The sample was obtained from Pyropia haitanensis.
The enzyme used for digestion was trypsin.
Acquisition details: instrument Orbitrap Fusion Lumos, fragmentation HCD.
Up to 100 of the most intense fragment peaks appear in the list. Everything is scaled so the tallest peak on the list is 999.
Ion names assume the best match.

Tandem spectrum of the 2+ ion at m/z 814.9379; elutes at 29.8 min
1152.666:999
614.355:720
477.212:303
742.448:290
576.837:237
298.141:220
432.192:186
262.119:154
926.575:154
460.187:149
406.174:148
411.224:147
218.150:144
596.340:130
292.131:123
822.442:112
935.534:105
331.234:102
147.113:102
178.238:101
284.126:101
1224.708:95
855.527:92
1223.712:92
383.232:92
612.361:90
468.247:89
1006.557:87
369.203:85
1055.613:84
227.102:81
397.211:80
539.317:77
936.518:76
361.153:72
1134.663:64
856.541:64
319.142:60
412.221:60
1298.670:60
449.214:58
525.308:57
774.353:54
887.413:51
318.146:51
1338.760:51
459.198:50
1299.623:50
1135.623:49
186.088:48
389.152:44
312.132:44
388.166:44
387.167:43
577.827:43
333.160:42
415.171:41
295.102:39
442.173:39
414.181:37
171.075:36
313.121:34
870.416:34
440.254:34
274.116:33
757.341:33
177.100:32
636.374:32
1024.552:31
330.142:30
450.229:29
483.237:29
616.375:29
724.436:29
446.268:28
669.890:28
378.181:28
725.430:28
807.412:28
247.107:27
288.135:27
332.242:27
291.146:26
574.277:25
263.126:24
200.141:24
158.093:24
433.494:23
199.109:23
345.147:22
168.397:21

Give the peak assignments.
147.11 y1, 218.15 y2, 331.23 y3, 446.27 y4, 614.36 y6, 742.45 y7, 855.53 y8, 926.58 y9, 1055.61 y10, 1152.67 y11, 576.84 y11++, 1223.71 y12, 612.36 y12++, 292.13 b3, 406.17 b4, 477.21 b5, 774.35 b8, 887.41 b9, 200.14 y2-H2O, 596.34 y6-H2O, 724.44 y7-H2O, 725.43 y7-NH3, 1134.66 y11-H2O, 1135.62 y11-NH3, 274.12 b3-H2O, 388.17 b4-H2O, 389.15 b4-NH3, 459.20 b5-H2O, 460.19 b5-NH3, 870.42 b9-NH3, 378.18 a4, 449.21 a5, 158.09 internal NA-CO, 186.09 internal NA, 199.11 internal PE-CO, 227.10 internal PE, 262.12 internal FN, 284.13 internal PAD, 298.14 internal APE, 319.14 internal GFN, 397.21 internal PADI, 411.22 internal PEAI, 412.22 internal KPAD, 468.25 internal PADIA, 539.32 internal PEAIK, 636.37 internal PEAIKP, 1224.71 y12 isotope

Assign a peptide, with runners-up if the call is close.
SGFNAPEAIKPADIAK, probability 99%

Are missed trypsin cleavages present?
Missed cleavages: none.

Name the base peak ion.
The ion y11 accounts for m/z 1152.666: the last 11 residues (PEAIKPADIAK), charge 1+.

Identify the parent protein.
Uncharacterized protein (I4F81_002466, A0ACC3BQH7, Pyropia yezoensis), residues 27 to 42.

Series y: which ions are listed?
y1, y2, y3, y4, y6, y7, y8, y9, y10, y11 and y12.